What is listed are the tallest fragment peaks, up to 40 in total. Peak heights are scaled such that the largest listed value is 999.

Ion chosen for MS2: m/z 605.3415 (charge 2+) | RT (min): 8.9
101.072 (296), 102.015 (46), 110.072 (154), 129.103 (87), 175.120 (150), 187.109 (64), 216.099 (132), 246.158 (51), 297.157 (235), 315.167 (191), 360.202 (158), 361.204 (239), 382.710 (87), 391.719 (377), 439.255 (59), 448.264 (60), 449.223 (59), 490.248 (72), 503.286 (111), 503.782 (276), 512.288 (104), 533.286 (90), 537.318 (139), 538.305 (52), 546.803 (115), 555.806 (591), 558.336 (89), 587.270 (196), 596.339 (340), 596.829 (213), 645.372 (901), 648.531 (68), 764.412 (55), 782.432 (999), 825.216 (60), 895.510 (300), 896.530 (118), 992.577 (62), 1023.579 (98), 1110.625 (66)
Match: VSQLHSQALAR
Reliability: 99%
Modified residues: none
Chemical formula: C51H88N18O16
Calculated monoisotopic mass: 1208.6626 Da
Mass error: +4.9 ppm
Explained intensity: 81%
Bond coverage: 8 of 10
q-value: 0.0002
Protein match: RNA polymerase sigma factor (C3Y92_11520, A0A4P6HLF1)
Protein positions: 240-250
Residues whose order the peaks leave open: Q7-L9
Peak identities:
101.072 296 imm Q
102.015 46 ?
110.072 154 imm H
129.103 87 ?
175.120 150 y1
187.109 64 b2
216.099 132 int SQ
246.158 51 y2
297.157 235 b3-H2O
315.167 191 b3
360.202 158 ?
361.204 239 ?
382.710 87 y7-H2O++
391.719 377 y7++
439.255 59 y8-H2O++
448.264 60 y8++
449.223 59 ?
490.248 72 ?
503.286 111 y9-H2O++
503.782 276 y9-NH3++
512.288 104 y9++
533.286 90 ?
537.318 139 ?
538.305 52 ?
546.803 115 y10-H2O++
555.806 591 y10++
558.336 89 y5
587.270 196 ?
596.339 340 p-H2O++
596.829 213 p-NH3++
645.372 901 y6
648.531 68 ?
764.412 55 y7-H2O
782.432 999 y7
825.216 60 ?
895.510 300 y8
896.530 118 ?
992.577 62 ?
1023.579 98 y9
1110.625 66 y10

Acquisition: Recorded for this sample: material: cells; genotype: wild type; treatment: electron donor: ethanol; dose: 20 mM; medium: sulfate basal medium with cobalt and vitamin B12; time: mid-exponential phase. Digested with trypsin. Mass spectrometer Orbitrap Exploris 480, fragmentation HCD.